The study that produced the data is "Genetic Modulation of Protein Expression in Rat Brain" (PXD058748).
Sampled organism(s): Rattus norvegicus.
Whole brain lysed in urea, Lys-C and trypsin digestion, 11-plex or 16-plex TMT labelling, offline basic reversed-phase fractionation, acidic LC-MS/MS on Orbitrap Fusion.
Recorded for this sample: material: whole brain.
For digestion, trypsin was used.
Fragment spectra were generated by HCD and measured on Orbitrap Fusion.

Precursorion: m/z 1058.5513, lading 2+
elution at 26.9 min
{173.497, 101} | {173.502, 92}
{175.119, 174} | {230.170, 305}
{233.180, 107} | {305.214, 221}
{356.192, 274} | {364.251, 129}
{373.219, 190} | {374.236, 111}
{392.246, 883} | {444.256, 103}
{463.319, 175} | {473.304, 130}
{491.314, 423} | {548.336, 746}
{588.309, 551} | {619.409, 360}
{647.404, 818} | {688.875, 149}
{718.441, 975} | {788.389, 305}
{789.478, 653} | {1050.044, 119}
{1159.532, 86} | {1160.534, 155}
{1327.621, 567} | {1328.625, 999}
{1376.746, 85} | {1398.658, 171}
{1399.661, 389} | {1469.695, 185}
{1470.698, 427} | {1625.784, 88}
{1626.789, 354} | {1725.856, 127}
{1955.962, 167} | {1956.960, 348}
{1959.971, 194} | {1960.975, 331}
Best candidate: [+304.2071]-SVGVAAPAGGQEAEGSAPTR (99%)
PTMs: a TMTpro tag on the N-terminus
Calculated monoisotopic mass: 2115.0881 Da
Precursor error: -0.0 ppm
Bond coverage: 12 of 19
Protein match: Megakaryocyte-associated tyrosine-protein kinase (Matk, P41243)
Protein positions: 444-463
Organism: Rattus norvegicus
Stretches of unproven order: P7-A8, G9-E12, A13-E14, G15-S16, P18-T19
Fragment matches: 175.119 y1, 373.219 y3, 444.256 y4, 588.309 y6, 788.389 y8, 1159.532 y12, 1327.621 y14, 1398.658 y15, 1469.695 y16, 1625.784 y18, 392.246 b1, 491.314 b2, 548.336 b3, 647.404 b4, 718.441 b5, 789.478 b6, 356.192 y3-NH3, 473.304 b2-H2O, 1725.856 b17-H2O, 364.251 a1, 463.319 a2, 619.409 a4, 1050.044 p-NH3++, 305.214 tag ion